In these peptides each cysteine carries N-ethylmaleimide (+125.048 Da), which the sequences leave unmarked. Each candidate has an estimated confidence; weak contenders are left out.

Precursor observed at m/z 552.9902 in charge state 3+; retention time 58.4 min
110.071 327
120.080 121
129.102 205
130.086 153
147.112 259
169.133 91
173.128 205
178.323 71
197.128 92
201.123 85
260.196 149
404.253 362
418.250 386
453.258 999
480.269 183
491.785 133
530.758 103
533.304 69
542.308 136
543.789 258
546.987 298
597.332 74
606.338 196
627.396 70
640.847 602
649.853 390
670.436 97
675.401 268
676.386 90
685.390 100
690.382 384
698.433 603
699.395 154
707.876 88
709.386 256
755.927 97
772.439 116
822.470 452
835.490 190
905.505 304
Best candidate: IFRPIAHFTQSVLK (very high, 99%)
PTMs: none
Elemental formula: C79H125N21O18
Theoretical neutral mass: 1655.9511 Da
Error: -1.4 ppm
Stretches of unproven order: F2-I5
Peak labels:
110.071,Imm-H
120.080,Imm-F
129.102,y1-H2O
130.086,y1-NH3
147.112,y1
260.196,y2
418.250,b7 2+
480.269,y8 2+
491.785,b8 2+
533.304,b9-H2O 2+
542.308,b9 2+
546.987,p-H2O 3+
597.332,b10-H2O 2+
606.338,b10 2+
627.396,b5
640.847,b11-H2O 2+
649.853,b11 2+
670.436,a6
675.401,y6
690.382,b12-H2O 2+
698.433,b6
755.927,b13 2+
772.439,y13 2+
822.470,y7
835.490,b7

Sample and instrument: Species listed for the study: Yarrowia lipolytica and Rhodotorula toruloides. Experimental condition: strain: IFO0880; material: cells; method: label-free data-dependent acquisition, Orbitrap Fusion Lumos. Peptides were generated by digestion with trypsin. Fragmentation mode: HCD.